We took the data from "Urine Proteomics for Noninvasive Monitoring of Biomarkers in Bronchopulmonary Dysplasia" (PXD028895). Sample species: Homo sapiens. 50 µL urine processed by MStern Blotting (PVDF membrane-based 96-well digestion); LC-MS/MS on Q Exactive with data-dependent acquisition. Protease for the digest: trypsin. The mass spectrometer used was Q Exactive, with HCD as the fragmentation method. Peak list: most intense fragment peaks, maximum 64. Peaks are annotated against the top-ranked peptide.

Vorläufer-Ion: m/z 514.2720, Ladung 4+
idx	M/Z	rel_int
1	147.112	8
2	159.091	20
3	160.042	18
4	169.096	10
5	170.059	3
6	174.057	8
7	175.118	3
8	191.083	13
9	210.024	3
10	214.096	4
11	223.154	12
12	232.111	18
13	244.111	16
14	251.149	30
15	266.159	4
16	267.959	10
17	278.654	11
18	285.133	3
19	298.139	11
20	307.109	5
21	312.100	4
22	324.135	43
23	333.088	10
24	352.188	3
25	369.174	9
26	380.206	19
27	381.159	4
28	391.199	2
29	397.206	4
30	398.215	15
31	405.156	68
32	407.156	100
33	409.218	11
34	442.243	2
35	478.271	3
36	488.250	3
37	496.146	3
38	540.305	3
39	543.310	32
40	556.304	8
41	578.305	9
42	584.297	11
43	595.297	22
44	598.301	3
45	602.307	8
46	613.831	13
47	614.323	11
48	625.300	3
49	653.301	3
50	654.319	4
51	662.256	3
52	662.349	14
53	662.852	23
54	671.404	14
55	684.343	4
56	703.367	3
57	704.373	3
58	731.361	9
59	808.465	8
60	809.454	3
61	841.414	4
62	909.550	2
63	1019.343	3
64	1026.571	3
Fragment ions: 147.112 y1 +K | 543.310 y5 | 671.404 y6 +K | 808.465 y7 +H | 478.271 y8(2+) +F | 1026.571 y9 +A | 578.305 y10(2+) +E | 613.831 y11(2+) +A | 662.349 y12(2+) +P | 251.149 b2 +HL | 398.215 b3 +F | 584.297 b4 +W | 731.361 b5 +F | 380.206 b3-18 | 223.154 a2 | 556.304 a4 | 703.367 a5 | 298.139 internal PAE | 369.174 internal PAEA | 397.206 internal PGLE | 653.301 internal PAEAFH | 159.091 Imm-W
Likeliest peptide: HLFWFPAEAFHKPGLEK (firm, 99%)
Modified residues: none
Elemental formula: C102H140N24O22
Theoretical neutral mass: 2053.0574 Da
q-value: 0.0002
Source protein: Sushi domain-containing protein 5 (SUSD5, O60279)
Residues: 292-308
Order taken from the database: H1-L2, P13-E16